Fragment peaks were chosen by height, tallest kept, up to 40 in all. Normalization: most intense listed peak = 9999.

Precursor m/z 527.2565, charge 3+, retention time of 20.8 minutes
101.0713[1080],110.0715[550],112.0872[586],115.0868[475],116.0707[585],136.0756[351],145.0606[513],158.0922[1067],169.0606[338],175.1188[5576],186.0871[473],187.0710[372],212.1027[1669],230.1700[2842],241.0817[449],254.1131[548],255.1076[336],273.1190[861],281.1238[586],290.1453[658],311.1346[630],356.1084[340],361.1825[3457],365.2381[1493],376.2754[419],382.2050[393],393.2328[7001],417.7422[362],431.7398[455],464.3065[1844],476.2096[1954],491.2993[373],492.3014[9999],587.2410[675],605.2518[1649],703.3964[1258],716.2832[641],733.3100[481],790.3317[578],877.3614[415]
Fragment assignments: 101.07 Q immonium, 112.09 R-NH3 immonium, 136.08 Y immonium, 145.06 internal-SG, 158.09 y1-NH3, 175.12 y1, 186.09 internal-GQ, 187.07 internal-DA, 212.10 internal-PN, 230.17 cleaved tag, 273.12 y2-NH3, 290.15 y2, 361.18 y3, 365.24 a1, 393.23 b1, 464.31 a2, 476.21 y4, 492.30 b2, 587.24 y5-H2O, 605.25 y5, 703.40 b4, 716.28 y6-NH3, 733.31 y6, 790.33 y7, 877.36 y8
Best candidate: [TMT6plex]-YVPNSGQEDADR (firm, 99%)
Modified residues: a TMT 6/10/11-plex tag on the N-terminus | Formula: C63[13C]4H103N18[15N]O25 | Mass error: -0.0 ppm | Protein: Thrombospondin-4 (THBS4, P35443) | Species: Homo sapiens | Order not fixed by the main ion series: P3-N4

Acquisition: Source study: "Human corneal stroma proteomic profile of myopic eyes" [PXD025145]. organism=Homo sapiens. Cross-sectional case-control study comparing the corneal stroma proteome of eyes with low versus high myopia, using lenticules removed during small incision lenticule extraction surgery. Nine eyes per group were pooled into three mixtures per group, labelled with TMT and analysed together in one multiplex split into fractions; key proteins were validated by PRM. The sample: run type: fraction series; material: corneal stroma tissue (surgical lenticule); clinical group: myopia; tmt channels: low myopia (3 pools) and high myopia (3 pools); fraction: fraction 2. Peptides were produced with trypsin as the protease. MS/MS on Q Exactive, fragmentation by HCD.